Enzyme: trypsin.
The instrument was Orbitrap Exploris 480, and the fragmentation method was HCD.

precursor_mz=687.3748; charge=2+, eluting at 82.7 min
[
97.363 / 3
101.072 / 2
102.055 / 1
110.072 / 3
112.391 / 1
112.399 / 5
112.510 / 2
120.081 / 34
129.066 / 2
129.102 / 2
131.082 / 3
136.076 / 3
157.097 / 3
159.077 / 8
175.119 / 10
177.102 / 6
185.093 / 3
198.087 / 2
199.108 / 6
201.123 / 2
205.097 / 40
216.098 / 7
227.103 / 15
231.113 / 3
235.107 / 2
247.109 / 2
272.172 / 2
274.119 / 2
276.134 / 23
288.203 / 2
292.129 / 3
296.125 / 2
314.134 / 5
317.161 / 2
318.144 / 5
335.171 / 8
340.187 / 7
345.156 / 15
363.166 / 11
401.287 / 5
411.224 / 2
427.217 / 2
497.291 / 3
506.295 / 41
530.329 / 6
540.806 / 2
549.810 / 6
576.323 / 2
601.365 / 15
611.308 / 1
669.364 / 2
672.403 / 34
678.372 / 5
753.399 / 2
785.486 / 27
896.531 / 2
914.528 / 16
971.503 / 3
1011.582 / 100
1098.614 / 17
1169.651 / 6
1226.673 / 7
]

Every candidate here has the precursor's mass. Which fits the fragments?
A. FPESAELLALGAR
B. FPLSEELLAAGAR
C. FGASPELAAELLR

The answer is FGASPELAAELLR, option C. Matches (b and y ions) = 2 for A, 2 for B and 17 for C.

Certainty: very high
Peaks accounted for: {"GA-CO internal": 101.07, "immonium E": 102.06, "immonium F": 120.08, "GA internal": 129.07, "AS-CO internal": 131.08, "SP-CO internal": 157.10, "AS internal": 159.08, "y(1)": 175.12, "a(2)": 177.10, "SP internal": 185.09, "GAS-H2O internal": 198.09, "PE-CO internal": 199.11, "b(2)": 205.10, "GAS internal": 216.10, "PE internal": 227.10, "b(3)": 276.13, "y(2)": 288.20, "SPE-H2O internal": 296.13, "SPE internal": 314.13, "a(4)": 335.17, "PEL internal": 340.19, "b(4)-H2O": 345.16, "b(4)": 363.17, "y(3)": 401.29, "PELA internal": 411.22, "SPEL internal": 427.22, "y(9)-H2O++": 497.29, "y(9)++": 506.30, "y(4)": 530.33, "y(10)-H2O++": 540.81, "y(10)++": 549.81, "y(11)-H2O++": 576.32, "y(5)": 601.37, "y(6)": 672.40, "prec-H2O++": 678.37, "y(7)": 785.49, "y(8)": 914.53, "y(9)": 1011.58, "y(10)": 1098.61, "y(11)": 1169.65, "y(12)": 1226.67}